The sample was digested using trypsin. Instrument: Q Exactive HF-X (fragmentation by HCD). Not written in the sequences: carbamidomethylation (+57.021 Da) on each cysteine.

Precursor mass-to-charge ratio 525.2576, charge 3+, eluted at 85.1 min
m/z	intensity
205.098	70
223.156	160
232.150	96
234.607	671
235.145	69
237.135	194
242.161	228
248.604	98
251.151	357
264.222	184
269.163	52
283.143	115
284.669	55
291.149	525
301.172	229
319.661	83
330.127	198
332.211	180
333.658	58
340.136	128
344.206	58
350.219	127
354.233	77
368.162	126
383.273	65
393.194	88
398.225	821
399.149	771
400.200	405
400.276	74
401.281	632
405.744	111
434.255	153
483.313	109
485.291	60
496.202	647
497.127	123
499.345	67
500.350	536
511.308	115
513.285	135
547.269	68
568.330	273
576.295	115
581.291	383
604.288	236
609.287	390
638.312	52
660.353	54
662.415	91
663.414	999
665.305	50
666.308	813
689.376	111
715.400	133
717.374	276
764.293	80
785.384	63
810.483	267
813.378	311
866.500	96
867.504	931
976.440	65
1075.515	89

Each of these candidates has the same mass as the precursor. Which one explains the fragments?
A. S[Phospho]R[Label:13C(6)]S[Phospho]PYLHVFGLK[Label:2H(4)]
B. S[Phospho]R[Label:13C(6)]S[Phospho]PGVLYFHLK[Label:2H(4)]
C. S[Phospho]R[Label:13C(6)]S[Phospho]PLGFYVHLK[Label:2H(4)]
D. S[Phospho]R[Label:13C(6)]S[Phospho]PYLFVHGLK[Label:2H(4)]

C, i.e. S[Phospho]R[Label:13C(6)]S[Phospho]PLGFYVHLK[Label:2H(4)]. Matched b and y ion counts: 3 for A, 4 for B, 11 for C and 3 for D.

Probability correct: 99%
Fragment assignments: 663.414 is y5+ | 867.504 is y7+ | 666.308 is b6-H3PO4+ | 399.149 is b3-H3PO4+ | 496.202 is b4-H3PO4+ | 401.281 is y3+ | 500.350 is y4+ | 400.200 is internal YVH | 609.287 is b5-H3PO4+ | 251.151 is internal HL | 813.378 is b7-H3PO4+ | 810.483 is y6+ | 330.127 is b2+ | 237.135 is internal VH | 264.222 is y2+ | 332.211 is y5++ | 223.156 is internal HL-CO | 434.255 is y7++ | 513.285 is internal YVHL | 350.219 is internal VHL | 368.162 is internal GFY | 497.127 is b3+ | 405.744 is y6++ | 248.604 is b4-H3PO4++ | 232.150 is b2-H3PO4+ | 1075.515 is b9-H3PO4+ | 205.098 is internal GF | 547.269 is internal FYVH | 976.440 is b8-H3PO4+ | 383.273 is y3-H2O+ | 333.658 is b6-H3PO4++